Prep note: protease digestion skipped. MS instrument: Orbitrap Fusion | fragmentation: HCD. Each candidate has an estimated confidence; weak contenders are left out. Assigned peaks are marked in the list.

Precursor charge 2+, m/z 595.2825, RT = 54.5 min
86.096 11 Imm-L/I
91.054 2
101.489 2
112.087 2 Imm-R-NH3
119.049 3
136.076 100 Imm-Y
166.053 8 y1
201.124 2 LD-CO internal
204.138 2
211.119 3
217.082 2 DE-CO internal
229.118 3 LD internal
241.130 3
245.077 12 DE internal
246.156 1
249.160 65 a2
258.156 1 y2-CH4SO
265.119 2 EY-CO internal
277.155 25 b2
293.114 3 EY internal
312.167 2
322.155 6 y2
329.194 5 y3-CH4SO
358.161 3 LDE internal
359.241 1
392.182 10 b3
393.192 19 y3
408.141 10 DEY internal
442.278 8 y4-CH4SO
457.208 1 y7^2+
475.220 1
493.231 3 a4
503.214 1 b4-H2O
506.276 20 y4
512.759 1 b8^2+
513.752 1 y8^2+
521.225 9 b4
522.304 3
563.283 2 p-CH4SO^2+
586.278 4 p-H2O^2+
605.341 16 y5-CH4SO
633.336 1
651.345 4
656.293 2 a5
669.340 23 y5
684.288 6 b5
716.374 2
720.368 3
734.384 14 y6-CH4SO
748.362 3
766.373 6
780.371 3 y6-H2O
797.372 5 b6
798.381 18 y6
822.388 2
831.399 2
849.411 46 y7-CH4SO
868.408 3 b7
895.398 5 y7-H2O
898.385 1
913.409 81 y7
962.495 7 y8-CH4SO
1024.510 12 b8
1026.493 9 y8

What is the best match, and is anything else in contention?
YLDEYIARM[+15.9949] (confidence 0.99)